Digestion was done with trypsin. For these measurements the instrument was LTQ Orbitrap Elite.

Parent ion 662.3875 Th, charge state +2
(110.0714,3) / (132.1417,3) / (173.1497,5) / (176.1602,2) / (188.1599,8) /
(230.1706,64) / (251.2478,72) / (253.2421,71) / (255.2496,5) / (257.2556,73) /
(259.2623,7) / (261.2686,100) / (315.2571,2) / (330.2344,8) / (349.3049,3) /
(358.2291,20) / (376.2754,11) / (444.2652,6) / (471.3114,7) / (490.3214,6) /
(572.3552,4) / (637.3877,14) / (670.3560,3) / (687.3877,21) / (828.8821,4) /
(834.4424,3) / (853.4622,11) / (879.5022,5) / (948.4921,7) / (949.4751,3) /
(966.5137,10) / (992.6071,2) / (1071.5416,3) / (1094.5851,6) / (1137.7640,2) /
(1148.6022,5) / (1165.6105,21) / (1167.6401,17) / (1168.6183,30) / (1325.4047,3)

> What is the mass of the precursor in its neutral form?
Multiplying (m/z − 1.00728) by 2 gives a neutral mass of 1322.760 Da.

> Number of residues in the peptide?
7 residues in total.

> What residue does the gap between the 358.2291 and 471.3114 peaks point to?
A gap of 113.0823 fits leucine or isoleucine (L/I), residue mass 113.0841.

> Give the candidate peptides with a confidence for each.
* (tmt)-QLTDFNK(tmt) (confidence 0.99)

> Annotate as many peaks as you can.
230.1706: whole tag
330.2344: a1+
358.2291: b1+
376.2754: y1+
471.3114: b2+
490.3214: y2+
572.3552: b3+
637.3877: y3+
670.3560: b4-NH3+
687.3877: b4+
853.4622: y5+
948.4921: b6+

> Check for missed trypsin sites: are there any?
None.